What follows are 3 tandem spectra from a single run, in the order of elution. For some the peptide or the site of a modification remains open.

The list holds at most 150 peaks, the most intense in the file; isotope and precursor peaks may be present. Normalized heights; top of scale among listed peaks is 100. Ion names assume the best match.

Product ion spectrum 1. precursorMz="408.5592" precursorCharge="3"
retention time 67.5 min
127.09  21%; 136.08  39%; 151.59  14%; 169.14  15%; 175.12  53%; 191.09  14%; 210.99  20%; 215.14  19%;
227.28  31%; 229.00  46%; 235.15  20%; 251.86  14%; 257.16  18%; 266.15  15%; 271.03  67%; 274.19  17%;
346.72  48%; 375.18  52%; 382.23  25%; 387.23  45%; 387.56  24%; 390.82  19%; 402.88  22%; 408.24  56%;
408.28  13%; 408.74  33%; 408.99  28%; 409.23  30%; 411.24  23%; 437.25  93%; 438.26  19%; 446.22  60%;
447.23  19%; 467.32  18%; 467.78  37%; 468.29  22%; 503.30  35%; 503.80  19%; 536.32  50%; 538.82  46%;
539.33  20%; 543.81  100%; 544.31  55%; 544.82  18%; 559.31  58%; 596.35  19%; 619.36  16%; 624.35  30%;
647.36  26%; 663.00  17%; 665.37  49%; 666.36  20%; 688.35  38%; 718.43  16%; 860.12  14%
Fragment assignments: 136.08 is Y immonium, 175.12 is y1, 257.16 is y2-NH3, 274.19 is y2, 375.18 is b3, 387.23 is precursor-CH4SO+++, 387.56 is precursor-CH4SO+++ M+1, 402.88 is precursor-NH3+++, 437.25 is y3, 446.22 is b4, 447.23 is b4 M+1, 536.32 is y4, 559.31 is b5, 624.35 is b6-CH4SO, 647.36 is y5-H2O, 665.37 is y5, 688.35 is b6
Candidate sequences: {"RM[Oxidation]AALEVYVR": "99%"}
Formula: C53H90N16O15S
Error: +5.3 ppm
Source protein: Acetyl-CoA carboxylase 1 (ACACA, Q13085)
Location: 1146-1155
Neutral mass: 1222.656 Da

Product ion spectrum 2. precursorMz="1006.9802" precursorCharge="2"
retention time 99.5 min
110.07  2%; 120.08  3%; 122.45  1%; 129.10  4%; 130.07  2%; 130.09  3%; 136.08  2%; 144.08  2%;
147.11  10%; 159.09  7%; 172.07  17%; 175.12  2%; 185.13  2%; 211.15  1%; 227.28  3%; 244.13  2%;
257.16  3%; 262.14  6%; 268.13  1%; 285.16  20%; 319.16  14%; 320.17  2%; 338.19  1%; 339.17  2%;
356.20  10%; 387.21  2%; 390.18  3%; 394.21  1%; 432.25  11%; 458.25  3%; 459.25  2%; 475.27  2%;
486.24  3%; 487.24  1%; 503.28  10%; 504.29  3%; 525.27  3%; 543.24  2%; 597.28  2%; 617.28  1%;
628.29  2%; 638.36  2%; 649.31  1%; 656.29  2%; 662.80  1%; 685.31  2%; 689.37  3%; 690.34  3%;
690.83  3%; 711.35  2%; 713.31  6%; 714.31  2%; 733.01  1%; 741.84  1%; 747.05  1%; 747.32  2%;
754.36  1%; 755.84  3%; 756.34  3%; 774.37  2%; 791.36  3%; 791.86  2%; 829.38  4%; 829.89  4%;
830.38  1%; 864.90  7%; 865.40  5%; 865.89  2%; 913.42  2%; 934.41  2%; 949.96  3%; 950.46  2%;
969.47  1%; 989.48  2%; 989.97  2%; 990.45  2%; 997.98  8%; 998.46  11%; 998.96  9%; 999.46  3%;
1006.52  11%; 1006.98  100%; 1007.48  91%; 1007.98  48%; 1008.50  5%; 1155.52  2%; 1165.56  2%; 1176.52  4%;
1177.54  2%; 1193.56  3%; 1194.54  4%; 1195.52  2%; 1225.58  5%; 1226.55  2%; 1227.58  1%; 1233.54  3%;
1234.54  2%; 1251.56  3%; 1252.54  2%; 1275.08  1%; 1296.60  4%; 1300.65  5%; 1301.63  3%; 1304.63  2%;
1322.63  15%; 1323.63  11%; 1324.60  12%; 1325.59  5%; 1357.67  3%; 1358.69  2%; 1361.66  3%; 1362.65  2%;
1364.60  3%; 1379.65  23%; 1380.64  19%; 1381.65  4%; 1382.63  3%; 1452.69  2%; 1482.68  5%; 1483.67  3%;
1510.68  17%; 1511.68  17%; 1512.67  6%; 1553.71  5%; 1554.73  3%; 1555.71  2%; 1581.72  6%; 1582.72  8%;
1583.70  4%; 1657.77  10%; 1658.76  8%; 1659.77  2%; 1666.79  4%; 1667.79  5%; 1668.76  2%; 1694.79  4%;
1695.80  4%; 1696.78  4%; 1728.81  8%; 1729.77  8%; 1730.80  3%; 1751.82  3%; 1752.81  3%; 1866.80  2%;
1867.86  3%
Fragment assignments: no assignments
Candidate sequences: unassigned
Neutral mass: 2011.946 Da

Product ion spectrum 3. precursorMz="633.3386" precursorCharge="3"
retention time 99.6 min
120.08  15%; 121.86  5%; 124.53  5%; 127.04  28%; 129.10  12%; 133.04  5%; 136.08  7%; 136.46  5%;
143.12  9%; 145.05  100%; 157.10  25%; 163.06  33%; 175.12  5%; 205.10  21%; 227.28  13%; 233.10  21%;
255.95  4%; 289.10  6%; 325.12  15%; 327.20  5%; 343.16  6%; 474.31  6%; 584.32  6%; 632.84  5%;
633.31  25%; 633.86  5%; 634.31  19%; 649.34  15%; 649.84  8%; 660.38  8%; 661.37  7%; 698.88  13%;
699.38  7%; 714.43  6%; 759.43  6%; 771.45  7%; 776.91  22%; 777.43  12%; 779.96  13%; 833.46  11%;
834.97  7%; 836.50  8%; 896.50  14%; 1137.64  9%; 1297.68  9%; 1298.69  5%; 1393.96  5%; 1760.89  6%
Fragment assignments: 133.04 is C(cam) immonium, 175.12 is y1, 205.10 is a2, 233.10 is b2, 289.10 is int(C[Carbamidomethyl]GA), 474.31 is y4, 649.34 is y12++, 649.84 is y12++ M+1, 660.38 is y6, 698.88 is y13++, 759.43 is y7, 776.91 is y15++, 833.46 is y16++, 896.50 is y8, 1137.64 is y11, 1297.68 is y12, 1298.69 is y12 M+1
Candidate sequences: {"TMLGVVC[Carbamidomethyl]GALHVADVSLR": "99%"}
Formula: C81H140N24O24S2
Error: +1.4 ppm
Source protein: Acetyl-CoA carboxylase 1 (ACACA, Q13085)
Location: 628-645
Neutral mass: 1896.994 Da

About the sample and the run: Taxon: Homo sapiens. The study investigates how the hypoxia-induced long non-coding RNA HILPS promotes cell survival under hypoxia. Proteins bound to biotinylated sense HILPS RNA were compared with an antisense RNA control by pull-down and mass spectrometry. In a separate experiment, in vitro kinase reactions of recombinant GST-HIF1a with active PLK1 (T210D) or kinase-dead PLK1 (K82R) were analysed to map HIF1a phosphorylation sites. The sample: material: RNA pull-down eluate; treatment: bait: biotinylated antisense HILPS RNA (control). Digested with trypsin. How were the spectra acquired? On Q Exactive, using HCD.